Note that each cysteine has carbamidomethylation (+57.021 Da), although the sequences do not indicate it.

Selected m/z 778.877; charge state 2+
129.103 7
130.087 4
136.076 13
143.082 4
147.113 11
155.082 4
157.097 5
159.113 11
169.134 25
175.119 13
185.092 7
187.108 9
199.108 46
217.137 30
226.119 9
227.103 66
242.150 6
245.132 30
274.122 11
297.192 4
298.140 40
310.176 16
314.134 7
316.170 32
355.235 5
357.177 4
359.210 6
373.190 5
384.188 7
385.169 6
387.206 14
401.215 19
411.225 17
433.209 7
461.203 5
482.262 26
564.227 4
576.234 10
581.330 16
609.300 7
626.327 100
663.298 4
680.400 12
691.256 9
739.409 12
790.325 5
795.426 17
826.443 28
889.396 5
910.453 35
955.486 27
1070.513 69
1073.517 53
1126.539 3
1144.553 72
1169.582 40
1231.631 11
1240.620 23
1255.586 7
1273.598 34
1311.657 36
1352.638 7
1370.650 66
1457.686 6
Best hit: VSPEAYDDVVATYK (prob. 0.99)
Modifications: none | Formula: C70H105N15O25 | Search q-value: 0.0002 | Protein: Succinate dehydrogenase/Fumarate reductase transmembrane subunit (SRIMR7_15080, A0ABY3Z1P2) | Precursor neutral mass: 1555.739 Da | Stretches of unproven order: none
Peaks accounted for:
129.103 7 y1-H2O
130.087 4 y1-NH3
136.076 13 imm. Y
143.082 4 ?
147.113 11 y1
155.082 4 ?
157.097 5 ?
159.113 11 a2
169.134 25 ?
175.119 13 ?
185.092 7 ?
187.108 9 b2
199.108 46 ?
217.137 30 ?
226.119 9 ?
227.103 66 ?
242.150 6 ?
245.132 30 ?
274.122 11 ?
297.192 4 ?
298.140 40 PEA internal
310.176 16 y2
314.134 7 SPE internal
316.170 32 ?
355.235 5 ?
357.177 4 ?
359.210 6 ?
373.190 5 ?
384.188 7 ?
385.169 6 ?
387.206 14 ?
401.215 19 ?
411.225 17 y3
433.209 7 ?
461.203 5 PEAY internal
482.262 26 y4
564.227 4 ?
576.234 10 PEAYD internal
581.330 16 y5
609.300 7 ?
626.327 100 ?
663.298 4 ?
680.400 12 y6
691.256 9 PEAYDD internal
739.409 12 ?
790.325 5 ?
795.426 17 y7
826.443 28 ?
889.396 5 ?
910.453 35 y8
955.486 27 ?
1070.513 69 ?
1073.517 53 y9
1126.539 3 y10-H2O
1144.553 72 y10
1169.582 40 ?
1231.631 11 ?
1240.620 23 ?
1255.586 7 y11-H2O
1273.598 34 y11
1311.657 36 ?
1352.638 7 y12-H2O
1370.650 66 y12
1457.686 6 y13

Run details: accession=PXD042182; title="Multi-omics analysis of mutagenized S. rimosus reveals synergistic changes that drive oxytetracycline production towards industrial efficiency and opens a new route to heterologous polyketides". Sample: Streptomyces rimosus subsp. rimosus. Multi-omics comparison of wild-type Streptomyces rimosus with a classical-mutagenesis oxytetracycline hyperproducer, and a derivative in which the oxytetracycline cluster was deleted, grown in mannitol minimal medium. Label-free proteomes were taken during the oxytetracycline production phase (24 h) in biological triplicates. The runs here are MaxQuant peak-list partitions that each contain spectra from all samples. The sample: material: cells. The peptides come from proteins digested with trypsin. The mass spectrometer used for acquisition was Q Exactive HF. Processing: isotope clusters collapsed and converted to charge 1; other peaks left as measured.